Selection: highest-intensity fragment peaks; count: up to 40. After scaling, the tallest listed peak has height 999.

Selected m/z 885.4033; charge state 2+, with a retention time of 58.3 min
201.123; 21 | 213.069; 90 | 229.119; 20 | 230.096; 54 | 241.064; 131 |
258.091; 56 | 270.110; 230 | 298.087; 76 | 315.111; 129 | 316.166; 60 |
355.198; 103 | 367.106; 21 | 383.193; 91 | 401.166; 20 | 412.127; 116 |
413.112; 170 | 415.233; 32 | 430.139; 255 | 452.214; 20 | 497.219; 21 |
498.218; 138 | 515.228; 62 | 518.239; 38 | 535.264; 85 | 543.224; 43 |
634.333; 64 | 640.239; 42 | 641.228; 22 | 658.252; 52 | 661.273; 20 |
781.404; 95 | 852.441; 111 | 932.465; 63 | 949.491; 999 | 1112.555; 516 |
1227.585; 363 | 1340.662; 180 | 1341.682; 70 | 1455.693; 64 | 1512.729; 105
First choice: C(cam)PGDIDYPAFVC(cam)TVR
Confidence in the match: 99%
Other possibilities: none
Calculated mass: 1768.7913 Da | Mass error: +0.4 ppm | Share of listed intensity explained: 85% | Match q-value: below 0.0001 | Protein's organism: Leishmania mexicana | Order taken from the database: C1-P2, C12-R15
Fragment assignments: TV internal at 201.123, DI internal at 229.119, a_2 at 230.096, b_2 at 258.091, PGD internal at 270.110, b_3 at 315.111, PAF internal at 316.166, PGDI internal at 383.193, GDID internal at 401.166, b_4-18 at 412.127, PAFV internal at 415.233, b_4 at 430.139, PGDID internal at 498.218, a_5 at 515.228, y_4-17 at 518.239, y_4 at 535.264, b_5 at 543.224, y_5 at 634.333, b_6-18 at 640.239, b_6 at 658.252, y_6 at 781.404, y_7 at 852.441, y_8-17 at 932.465, y_8 at 949.491, y_9 at 1112.555, y_10 at 1227.585, y_11 at 1340.662, y_12 at 1455.693, y_13 at 1512.729

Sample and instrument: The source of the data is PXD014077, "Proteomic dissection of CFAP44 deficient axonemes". Sample organism: Leishmania mexicana MHOM/GT/2001/U1103. Experimental condition: strain: MHOM/GT/2001/U1103 Cas9 T7; material: flagellar skeletons (axonemes) of promastigotes; genotype: parental (Cas9 T7); extract: detergent- and salt-insoluble flagellar skeleton fraction. The protein sample was treated with trypsin for digestion. Which instrument and fragmentation? Q Exactive and HCD.